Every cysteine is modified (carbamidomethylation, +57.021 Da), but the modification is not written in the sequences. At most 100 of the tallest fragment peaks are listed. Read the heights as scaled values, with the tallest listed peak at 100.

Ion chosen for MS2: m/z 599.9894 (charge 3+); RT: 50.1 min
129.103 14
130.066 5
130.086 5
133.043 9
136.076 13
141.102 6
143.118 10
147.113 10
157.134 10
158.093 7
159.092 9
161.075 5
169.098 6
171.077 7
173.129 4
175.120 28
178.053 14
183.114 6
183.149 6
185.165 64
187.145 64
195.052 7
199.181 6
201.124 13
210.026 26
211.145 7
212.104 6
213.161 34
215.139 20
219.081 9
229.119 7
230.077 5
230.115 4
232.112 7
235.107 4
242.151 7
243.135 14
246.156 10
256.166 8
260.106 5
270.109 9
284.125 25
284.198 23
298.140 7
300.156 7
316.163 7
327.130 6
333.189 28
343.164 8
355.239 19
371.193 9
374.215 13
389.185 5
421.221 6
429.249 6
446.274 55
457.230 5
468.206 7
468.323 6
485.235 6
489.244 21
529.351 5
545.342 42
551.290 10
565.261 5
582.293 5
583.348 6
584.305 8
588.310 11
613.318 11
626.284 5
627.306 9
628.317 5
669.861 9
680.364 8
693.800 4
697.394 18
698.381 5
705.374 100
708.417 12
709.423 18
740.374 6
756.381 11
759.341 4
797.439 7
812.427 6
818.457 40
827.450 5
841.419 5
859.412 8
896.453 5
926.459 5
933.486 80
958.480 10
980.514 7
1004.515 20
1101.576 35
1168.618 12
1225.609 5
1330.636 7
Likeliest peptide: VIAAIDNPADICVISAR [0.99]
Modifications: only the fixed ones
Chemical formula: C77H132N22O25S
Precursor error: +0.5 ppm
Intensity explained: 59%
Cleavages seen: 15 of 16
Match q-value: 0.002
Source protein: Small ribosomal subunit protein uS2 (RPS0, A0A2H3HG08)
Species: Gibberella zeae
Observed mass: 1796.946 Da
Stretches of unproven order: V1-I2
Marked peaks:
- imm(C(cam)), 133.043
- int(PA-CO), 141.102
- y1-NH3+, 158.093
- int(PA), 169.098
- int(IS-CO), 173.129
- y1+, 175.120
- int(IS-H2O), 183.114
- a2+, 185.165
- int(IS), 201.124
- int(NP), 212.104
- b2+, 213.161
- int(ID), 229.119
- int(DN), 230.077
- int(CV-CO), 232.112
- y2+, 246.156
- int(IAA), 256.166
- int(CV), 260.106
- int(PAD), 284.125
- b3+, 284.198
- int(AID), 300.156
- y3-NH3+, 316.163
- int(DNP), 327.130
- y3+, 333.189
- int(IDN), 343.164
- b4+, 355.239
- int(AAID), 371.193
- y4-NH3+, 429.249
- y4+, 446.274
- b5+, 468.323
- y5+, 545.342
- y10++, 551.290
- b6+, 583.348
- b7-NH3+, 680.364
- b7+, 697.394
- y6+, 705.374
- y7+, 818.457
- y8+, 933.486
- b10+, 980.514
- y9+, 1004.515
- y10+, 1101.576
- y12+, 1330.636

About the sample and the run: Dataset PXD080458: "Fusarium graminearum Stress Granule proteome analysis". Species of origin: Fusarium graminearum. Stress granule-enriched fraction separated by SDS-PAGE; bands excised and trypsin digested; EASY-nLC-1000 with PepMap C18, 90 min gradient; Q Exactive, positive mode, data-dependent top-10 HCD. Experimental condition: extract: stress granule-enriched fraction. Peptides were produced with trypsin as the protease. Note that the instrument was Q Exactive.